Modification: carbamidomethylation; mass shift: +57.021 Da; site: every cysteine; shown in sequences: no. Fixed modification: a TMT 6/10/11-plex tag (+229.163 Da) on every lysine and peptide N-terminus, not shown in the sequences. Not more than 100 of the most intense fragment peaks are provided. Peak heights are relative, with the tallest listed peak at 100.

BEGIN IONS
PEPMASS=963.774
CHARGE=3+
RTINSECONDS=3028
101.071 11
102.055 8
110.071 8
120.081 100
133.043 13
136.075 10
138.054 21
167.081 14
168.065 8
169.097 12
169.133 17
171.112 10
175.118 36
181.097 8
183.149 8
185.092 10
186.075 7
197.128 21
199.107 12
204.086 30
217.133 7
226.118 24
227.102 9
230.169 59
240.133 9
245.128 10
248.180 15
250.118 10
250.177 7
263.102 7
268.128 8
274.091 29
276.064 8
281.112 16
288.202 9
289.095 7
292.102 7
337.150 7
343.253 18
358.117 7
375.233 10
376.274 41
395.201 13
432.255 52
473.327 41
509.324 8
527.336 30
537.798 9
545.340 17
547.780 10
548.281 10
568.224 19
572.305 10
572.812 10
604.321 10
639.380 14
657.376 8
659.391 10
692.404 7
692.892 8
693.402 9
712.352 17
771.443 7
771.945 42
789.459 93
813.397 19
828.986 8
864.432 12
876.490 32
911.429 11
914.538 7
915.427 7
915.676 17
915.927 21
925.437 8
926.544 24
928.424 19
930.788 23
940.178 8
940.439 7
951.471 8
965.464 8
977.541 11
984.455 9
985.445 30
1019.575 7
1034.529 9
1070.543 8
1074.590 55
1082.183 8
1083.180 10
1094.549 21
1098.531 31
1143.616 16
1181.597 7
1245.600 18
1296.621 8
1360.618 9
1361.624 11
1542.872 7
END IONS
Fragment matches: y1 +R (175.118), y2 +I (288.202), y3 +S (375.233), y4 +G (432.255), y5 +L (545.340), y6 +F (692.404), y7 +P (789.459), y8 +S (876.490), y9 +T (977.541), y10 +P (1074.590), y10 2+ (537.798), b4 (712.352), b5 +T (813.397), b6 +N(deam) (928.424), b7 +G (985.445), b8 +L (1098.531), b9 +F (1245.600), b10 +D (1360.618), y7-H2O (771.443), y11-H3PO4 (1143.616), y11-H3PO4 2+ (572.305), b6-CH4SO (864.432), b8-CH4SO (1034.529), b9-CH4SO (1181.597), b10-CH4SO (1296.621), Imm-Q (101.071), Imm-F (120.081), Imm-C(cam) (133.043), Imm-Y (136.075), tag ion (230.169), b10 iso1 (1361.624)
Peptide call: AM(ox)TYTN(deam)GLFDCQS(ph)PTSPFLGSIR (0.90)
Chemical formula: C120[13C]4H191N29[15N]O43PS2 | Order taken from the database: A1-Y4, C11-S13

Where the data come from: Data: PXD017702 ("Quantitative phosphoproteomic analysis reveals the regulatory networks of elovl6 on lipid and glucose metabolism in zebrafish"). Organism(s): Danio rerio. Sample conditions: material: liver; extract: IMAC phosphopeptide enrichment; tmt mix: wild type and elovl6 knockout livers. Enzyme: trypsin. These are HCD spectra acquired on Q Exactive Plus.